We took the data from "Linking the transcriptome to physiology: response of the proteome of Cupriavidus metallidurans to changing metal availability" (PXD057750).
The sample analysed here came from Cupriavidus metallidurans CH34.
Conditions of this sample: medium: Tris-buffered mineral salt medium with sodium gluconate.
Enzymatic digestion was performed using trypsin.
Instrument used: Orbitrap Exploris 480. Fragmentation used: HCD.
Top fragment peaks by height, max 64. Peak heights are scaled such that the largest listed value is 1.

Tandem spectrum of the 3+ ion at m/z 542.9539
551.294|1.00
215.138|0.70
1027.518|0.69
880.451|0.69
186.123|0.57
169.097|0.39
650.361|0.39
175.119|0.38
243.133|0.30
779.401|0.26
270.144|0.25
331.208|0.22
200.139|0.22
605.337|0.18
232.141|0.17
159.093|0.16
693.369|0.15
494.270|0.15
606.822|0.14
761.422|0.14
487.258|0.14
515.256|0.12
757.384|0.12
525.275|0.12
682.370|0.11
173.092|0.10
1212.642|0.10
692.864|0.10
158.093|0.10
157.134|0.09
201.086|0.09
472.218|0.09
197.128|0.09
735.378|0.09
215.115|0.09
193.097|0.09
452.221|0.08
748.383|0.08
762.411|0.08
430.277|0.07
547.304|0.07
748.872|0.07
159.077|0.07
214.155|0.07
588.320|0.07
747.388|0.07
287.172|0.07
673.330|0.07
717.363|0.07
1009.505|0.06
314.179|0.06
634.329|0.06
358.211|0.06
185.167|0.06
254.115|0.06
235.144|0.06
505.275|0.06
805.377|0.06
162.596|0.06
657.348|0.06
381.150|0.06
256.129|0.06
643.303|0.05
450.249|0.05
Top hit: IEATK[Carbamidomethyl]FTEVGYVGR
Est. probability: 90%
Modifications: carbamidomethylation on K5 | Chemical formula: C73H115N19O23 | Bonds covered: 13 of 13 | Order taken from the database: none
Ions assigned:
ion	m/z
y5	551.294
a2	215.138
y9	1027.518
y8	880.451
y6	650.361
y1	175.119
b2	243.133
y7	779.401
y3	331.208
y2	232.141
y12++ iso1	693.369
y4	494.270
y10++	606.822
y13++	757.384
int. AT	173.092
y10	1212.642
y12++	692.864
y1-NH3	158.093
int. EA	201.086
y2-NH3	215.115
y13-H2O++	748.383
y13-NH3++	748.872
int. TK[Carbamidomethyl]	287.172
y9-H2O	1009.505
y3-NH3	314.179
int. ATK[Carbamidomethyl]	358.211
int. ATK[Carbamidomethyl]F	505.275
y11++	657.348